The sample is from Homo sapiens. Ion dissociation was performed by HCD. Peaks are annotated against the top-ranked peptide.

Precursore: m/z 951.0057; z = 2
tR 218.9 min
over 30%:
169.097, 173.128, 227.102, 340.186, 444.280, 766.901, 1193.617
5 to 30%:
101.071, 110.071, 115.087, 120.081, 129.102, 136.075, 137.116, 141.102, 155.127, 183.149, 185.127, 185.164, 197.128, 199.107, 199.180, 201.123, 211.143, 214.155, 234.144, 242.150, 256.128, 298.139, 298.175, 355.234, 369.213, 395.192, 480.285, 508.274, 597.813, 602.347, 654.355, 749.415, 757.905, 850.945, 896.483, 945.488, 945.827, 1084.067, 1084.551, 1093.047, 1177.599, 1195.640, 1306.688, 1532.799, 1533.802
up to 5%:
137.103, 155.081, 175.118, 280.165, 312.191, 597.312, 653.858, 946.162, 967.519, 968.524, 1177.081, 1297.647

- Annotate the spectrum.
  120.081: immonium F, 129.102: y(1)-H2O, 141.102: internal PA-CO, 169.097: internal PA, 173.128: a(2), 183.149: internal LP-CO, 199.107: internal TP, 201.123: b(2), 211.143: internal LP, 227.102: internal PE, 234.144: y(2), 256.128: internal GTP, 280.165: b(3)-H2O, 298.139: internal APE, 298.175: b(3), 312.191: internal TPI, 340.186: internal PEL, 369.213: b(4), 395.192: internal PAPE, 444.280: y(4), 508.274: internal PAPEL, 597.312: y(11)^2, 602.347: y(6), 653.858: y(12)^2, 749.415: y(7), 757.905: y(14)-H2O^2, 766.901: y(14)^2, 850.945: y(16)^2, 896.483: y(8), 967.519: y(9), 968.524: y(9) 13C, 1193.617: y(11), 1306.688: y(12), 1532.799: y(14), 1533.802: y(14) 13C

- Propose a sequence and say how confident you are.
  #1 SLPAPELPEAFFGTPISK (prob. 0.99)

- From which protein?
  Protein ELYS (AHCTF1, Q8WYP5), residues 1092 to 1109.

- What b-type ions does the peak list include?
  b2, b3 and b4.

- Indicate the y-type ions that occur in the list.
  y2, y4, y6, y7, y8, y9, y11, y12, y14 and y16.

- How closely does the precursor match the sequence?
  A theoretical m/z of 951.0064 puts the error at -0.7 ppm.